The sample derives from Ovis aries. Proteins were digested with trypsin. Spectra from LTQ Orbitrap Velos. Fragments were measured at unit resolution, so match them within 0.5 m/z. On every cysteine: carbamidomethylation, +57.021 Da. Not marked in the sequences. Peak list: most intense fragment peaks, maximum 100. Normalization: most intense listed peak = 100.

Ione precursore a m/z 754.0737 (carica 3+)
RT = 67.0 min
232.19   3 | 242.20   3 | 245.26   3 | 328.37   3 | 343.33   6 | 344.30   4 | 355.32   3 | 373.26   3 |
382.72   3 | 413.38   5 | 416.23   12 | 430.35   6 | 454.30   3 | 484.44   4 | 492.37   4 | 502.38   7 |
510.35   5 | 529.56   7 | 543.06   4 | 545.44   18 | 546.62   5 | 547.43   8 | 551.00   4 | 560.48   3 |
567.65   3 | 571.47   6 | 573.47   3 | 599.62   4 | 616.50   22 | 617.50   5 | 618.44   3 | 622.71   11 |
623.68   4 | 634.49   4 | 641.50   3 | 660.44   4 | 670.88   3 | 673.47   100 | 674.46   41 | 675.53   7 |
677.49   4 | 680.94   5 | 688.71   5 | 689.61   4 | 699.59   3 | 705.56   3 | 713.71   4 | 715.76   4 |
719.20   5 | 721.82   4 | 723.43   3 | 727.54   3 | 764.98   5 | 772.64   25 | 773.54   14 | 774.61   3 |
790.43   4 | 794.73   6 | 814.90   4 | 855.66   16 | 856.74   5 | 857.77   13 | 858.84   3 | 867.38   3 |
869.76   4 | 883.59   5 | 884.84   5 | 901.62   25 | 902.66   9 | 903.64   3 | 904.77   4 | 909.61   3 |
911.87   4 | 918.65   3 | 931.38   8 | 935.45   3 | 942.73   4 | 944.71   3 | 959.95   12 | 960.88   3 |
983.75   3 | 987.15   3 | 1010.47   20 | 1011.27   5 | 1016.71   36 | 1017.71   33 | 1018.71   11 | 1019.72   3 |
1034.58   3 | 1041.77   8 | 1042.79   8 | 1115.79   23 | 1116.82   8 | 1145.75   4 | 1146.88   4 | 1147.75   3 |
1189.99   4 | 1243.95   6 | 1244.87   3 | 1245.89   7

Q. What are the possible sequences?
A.
* AAVTGFWGKVKVDEVGAEALGR [99%]

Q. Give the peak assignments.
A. 232.19: y2, 242.20: b3, 343.33: b4, 545.44: y5, 546.62: y5 13C, 547.43: b6, 616.50: y6, 617.50: y6 13C, 622.71: y12 2+, 673.47: y7, 674.46: y7 13C, 772.64: y8, 773.54: y8 13C, 790.43: b8, 857.77: y16 2+, 883.59: y9-H2O, 901.62: y9, 902.66: y9 13C, 918.65: b9, 931.38: y17 2+, 959.95: y18 2+, 1010.47: y19 2+, 1016.71: y10, 1115.79: y11, 1116.82: y11 13C, 1145.75: b11